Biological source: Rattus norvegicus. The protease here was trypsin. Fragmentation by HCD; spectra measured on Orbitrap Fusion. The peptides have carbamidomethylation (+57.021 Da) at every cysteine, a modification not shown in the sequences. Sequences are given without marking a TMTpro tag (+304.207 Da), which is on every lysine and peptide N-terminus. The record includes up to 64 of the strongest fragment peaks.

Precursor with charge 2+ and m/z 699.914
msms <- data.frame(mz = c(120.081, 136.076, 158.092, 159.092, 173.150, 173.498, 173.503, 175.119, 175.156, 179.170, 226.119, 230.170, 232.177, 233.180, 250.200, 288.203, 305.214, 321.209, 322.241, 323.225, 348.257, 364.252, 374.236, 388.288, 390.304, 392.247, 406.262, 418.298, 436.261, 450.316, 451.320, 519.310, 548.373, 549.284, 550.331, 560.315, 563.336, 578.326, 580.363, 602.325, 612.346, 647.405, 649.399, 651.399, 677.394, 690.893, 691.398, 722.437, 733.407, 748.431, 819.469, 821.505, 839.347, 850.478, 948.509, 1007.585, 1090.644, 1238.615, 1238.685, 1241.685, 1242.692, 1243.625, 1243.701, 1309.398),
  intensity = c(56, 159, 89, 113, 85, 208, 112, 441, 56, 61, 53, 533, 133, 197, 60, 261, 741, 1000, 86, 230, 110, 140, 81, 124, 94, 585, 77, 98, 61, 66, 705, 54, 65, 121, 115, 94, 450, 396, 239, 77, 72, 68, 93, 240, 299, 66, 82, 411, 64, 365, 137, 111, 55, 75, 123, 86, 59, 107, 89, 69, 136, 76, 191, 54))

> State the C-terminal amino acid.
It is lysine (K).

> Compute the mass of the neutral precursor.
1397.813 Da, obtained as 2 × (m/z − 1.00728).

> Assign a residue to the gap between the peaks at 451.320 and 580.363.
Spacing 129.043 -> glutamate (E), residue mass 129.043.

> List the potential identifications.
SWVAAEK
Est. probability: 0.99

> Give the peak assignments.
159.092 -> immonium W, 305.214 -> whole tag, 364.252 -> a1, 392.247 -> b1, 451.320 -> y1, 550.331 -> a2, 560.315 -> b2-18, 563.336 -> y2-17, 578.326 -> b2, 580.363 -> y2, 649.399 -> a3, 651.399 -> y3, 677.394 -> b3, 691.398 -> precursor-17^2, 722.437 -> y4, 748.431 -> b4, 819.469 -> b5, 821.505 -> y5, 948.509 -> b6, 1007.585 -> y6

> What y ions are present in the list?
y1, y2, y3, y4, y5 and y6.